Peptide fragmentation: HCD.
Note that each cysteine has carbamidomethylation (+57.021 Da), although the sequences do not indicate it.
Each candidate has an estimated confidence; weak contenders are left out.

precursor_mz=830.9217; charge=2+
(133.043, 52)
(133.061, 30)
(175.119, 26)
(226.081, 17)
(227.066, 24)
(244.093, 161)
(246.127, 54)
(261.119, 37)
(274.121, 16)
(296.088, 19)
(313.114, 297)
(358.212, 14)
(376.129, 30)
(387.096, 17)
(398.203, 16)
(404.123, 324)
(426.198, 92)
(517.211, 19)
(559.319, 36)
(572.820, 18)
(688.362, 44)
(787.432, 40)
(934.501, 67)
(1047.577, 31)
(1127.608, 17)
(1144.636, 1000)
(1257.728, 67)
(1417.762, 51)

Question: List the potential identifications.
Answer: DQCIPLFVEAALER, probability 0.99

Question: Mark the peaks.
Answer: 175.119 -> y1 +R, 559.319 -> y5, 688.362 -> y6 +E, 787.432 -> y7 +V, 934.501 -> y8 +F, 1047.577 -> y9 +L, 1144.636 -> y10 +P, 572.820 -> y10^2, 1257.728 -> y11 +I, 1417.762 -> y12 +C, 244.093 -> b2 +DQ, 404.123 -> b3 +C, 517.211 -> b4 +I, 1127.608 -> y10-NH3, 226.081 -> b2-H2O, 227.066 -> b2-NH3, 387.096 -> b3-NH3, 376.129 -> a3, 246.127 -> internal-CI-CO, 274.121 -> internal-CI, 358.212 -> internal-PLF, 133.043 -> immonium C(cam)

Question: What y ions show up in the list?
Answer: y1, y5, y6, y7, y8, y9, y10, y11 and y12.

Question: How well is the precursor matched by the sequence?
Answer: The theoretical value, m/z 830.9218, yields a relative error of -0.1 ppm.

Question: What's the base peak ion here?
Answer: m/z: 1144.636 | Ion: y10 | Description: the last 10 residues (PLFVEAALER), charge 1+

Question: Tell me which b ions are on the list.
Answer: b2, b3 and b4.